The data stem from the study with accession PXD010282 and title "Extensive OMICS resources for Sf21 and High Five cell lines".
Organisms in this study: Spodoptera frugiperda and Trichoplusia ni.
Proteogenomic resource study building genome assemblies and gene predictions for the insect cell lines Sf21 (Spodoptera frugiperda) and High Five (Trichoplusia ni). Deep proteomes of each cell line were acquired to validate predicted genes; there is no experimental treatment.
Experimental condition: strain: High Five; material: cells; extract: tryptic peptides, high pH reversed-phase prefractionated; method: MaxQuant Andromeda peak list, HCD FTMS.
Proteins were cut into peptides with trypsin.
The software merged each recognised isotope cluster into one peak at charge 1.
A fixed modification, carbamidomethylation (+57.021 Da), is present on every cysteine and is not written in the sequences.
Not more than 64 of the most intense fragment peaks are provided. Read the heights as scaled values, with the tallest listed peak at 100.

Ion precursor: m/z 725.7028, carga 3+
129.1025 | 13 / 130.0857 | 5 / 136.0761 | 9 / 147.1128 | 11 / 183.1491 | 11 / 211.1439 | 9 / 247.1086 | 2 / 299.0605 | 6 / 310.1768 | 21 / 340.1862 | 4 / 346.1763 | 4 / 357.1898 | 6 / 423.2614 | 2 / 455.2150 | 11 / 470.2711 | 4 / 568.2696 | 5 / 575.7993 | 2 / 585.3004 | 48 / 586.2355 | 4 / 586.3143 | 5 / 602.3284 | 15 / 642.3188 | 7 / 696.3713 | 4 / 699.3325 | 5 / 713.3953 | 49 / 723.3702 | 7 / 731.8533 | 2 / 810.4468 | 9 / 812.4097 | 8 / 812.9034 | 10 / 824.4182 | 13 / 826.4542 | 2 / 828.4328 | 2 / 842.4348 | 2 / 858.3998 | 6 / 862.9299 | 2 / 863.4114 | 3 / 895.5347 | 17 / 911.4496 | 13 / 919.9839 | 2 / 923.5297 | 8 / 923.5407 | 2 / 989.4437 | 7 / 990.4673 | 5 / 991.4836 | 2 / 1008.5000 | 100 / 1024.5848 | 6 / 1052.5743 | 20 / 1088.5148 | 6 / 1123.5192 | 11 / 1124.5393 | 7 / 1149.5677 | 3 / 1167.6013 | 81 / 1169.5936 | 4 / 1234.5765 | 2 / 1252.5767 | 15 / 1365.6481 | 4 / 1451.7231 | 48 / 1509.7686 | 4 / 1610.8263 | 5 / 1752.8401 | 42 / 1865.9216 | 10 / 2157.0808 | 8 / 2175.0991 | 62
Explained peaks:
- y1, 147.11
- y2, 310.18
- y3, 423.26
- y6, 723.37
- y7, 824.42
- y8, 911.45
- y9, 1008.50
- y10, 1123.52
- y11, 1252.58
- y12, 1365.65
- y13++, 731.85
- b3, 357.19
- b4, 470.27
- b5, 585.30
- b6, 713.40
- b7, 810.45
- b8, 923.53
- b9, 1052.57
- b10, 1167.60
- b14, 1509.77
- b15++, 812.41
- b16, 1752.84
- b17, 1865.92
- y1-H2O, 129.10
- y1-NH3, 130.09
- y9-NH3, 991.48
- b5-NH3, 568.27
- b6-NH3, 696.37
- b10-NH3++, 575.80
- a8, 895.53
- a9, 1024.58
- p, 2175.10
- int. PL-CO, 183.15
- int. PL, 211.14
- int. PLE, 340.19
- int. PLED, 455.22
- imm. Y, 136.08
Rank 1: RAELDKPLEDPSTGNEIYK [0.99]
Formula: C94H151N25O34; Calculated mass: 2174.0855 Da; Precursor error: +0.5 ppm; Intensity explained: 79%; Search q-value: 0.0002; Organism: Trichoplusia ni; Measured neutral mass: 2174.087 Da